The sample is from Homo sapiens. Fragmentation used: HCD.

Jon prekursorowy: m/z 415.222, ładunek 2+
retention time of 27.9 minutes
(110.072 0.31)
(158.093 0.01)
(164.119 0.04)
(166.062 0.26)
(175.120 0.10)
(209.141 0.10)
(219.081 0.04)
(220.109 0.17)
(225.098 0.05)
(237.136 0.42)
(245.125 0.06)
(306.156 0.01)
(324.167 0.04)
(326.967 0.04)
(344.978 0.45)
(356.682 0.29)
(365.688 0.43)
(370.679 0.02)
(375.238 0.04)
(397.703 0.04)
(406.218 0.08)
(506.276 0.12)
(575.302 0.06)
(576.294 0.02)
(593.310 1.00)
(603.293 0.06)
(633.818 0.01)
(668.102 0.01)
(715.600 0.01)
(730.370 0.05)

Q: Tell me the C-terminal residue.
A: Residue: arginine (R).

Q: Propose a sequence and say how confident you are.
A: VHSMISR (0.99)

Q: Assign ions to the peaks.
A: imm. H 110.072, y1-NH3 158.093, y1 175.120, a2 209.141, internal SM 219.081, internal HS 225.098, b2 237.136, y2-NH3 245.125, b3-H2O 306.156, b3 324.167, y6-H2O++ 356.682, y6++ 365.688, y3 375.238, parent-H2O++ 406.218, y4 506.276, y5-H2O 575.302, y5 593.310, y6 730.370

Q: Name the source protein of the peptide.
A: Protein-tyrosine sulfotransferase 1 (TPST1, O60507), residues 190 to 196.

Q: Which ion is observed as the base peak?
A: Ion y5 is the peak at m/z 593.310: the last 5 residues (SMISR), charge 1+.

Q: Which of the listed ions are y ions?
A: y1, y3, y4, y5 and y6.